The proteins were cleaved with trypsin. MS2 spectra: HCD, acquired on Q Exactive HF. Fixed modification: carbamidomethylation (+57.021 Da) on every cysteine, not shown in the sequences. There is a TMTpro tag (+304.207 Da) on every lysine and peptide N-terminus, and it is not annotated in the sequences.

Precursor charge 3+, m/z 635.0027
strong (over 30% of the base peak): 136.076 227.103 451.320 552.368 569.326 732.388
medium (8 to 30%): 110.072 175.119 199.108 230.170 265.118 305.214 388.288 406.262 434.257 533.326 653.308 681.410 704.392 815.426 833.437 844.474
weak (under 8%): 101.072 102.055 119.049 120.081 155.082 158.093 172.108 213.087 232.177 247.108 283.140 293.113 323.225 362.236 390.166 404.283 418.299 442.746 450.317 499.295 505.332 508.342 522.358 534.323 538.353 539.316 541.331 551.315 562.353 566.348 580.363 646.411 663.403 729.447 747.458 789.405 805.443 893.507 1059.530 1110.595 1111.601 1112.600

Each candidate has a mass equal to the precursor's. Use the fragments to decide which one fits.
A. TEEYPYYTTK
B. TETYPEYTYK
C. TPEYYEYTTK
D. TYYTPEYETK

D, i.e. TYYTPEYETK.

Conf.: almost certain, 99%
Peak assignments: immonium Y = 136.076; y(1) = 451.320; y(2) = 552.368; b(2) = 569.326; int(PE) = 227.103; b(3) = 732.388; int(TP) = 199.108; b(1) = 406.262; tag ion = 305.214; b(4) = 833.437; y(3) = 681.410; a(3) = 704.392; int(YT) = 265.118; y(4) = 844.474; b(4)-H2O = 815.426; immonium E = 102.055; a(2) = 541.331; y(3)-H2O = 663.403; int(PEY) = 390.166; b(6) = 1059.530; int(EY) = 293.113; b(2)-H2O = 551.315; int(YT-H2O) = 247.108; a(4) = 805.443